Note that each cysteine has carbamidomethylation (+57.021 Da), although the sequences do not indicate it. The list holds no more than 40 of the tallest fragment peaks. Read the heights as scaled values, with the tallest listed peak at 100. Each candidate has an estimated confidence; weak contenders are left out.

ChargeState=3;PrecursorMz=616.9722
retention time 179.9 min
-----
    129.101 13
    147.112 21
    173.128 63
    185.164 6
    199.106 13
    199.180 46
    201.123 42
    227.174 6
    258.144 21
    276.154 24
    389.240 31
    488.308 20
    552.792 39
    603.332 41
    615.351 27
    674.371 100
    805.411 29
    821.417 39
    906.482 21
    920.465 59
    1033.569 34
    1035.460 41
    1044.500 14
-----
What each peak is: {"y1 +K": 147.112, "y2 +E": 276.154, "y3 +I": 389.240, "y4 +V": 488.308, "y5 +D": 603.332, "y6 +A": 674.371, "y7 +M": 805.411, "y9 +DD": 1035.460, "b2 +IL": 227.174, "b6": 615.351, "b10": 1044.500, "y1-H2O": 129.101, "y2-H2O": 258.144, "a2": 199.180}
Best match: ILGPSFAQDDMADVIEK 0.99
PTMs: none
Elemental formula: C81H129N19O28S
Mass error: -1.5 ppm
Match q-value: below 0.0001
From protein: Sulphite reductase hemoprotein, beta subunit (cysI, Q88KB9)
Protein positions: 498-514
Observed mass: 1847.895 Da
Order not fixed by the main ion series: G3-F6, A7-Q8

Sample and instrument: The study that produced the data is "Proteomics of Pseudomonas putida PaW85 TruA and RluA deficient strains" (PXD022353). Taxon: Pseudomonas putida KT2440. Recorded for this sample: strain: PaW85 (KT2440 isogenic); material: whole cells; genotype: rluA deletion; medium: M9 glucose + casamino acids; time: mid-log phase. Protease: trypsin. Instrument of acquisition: LTQ Orbitrap XL.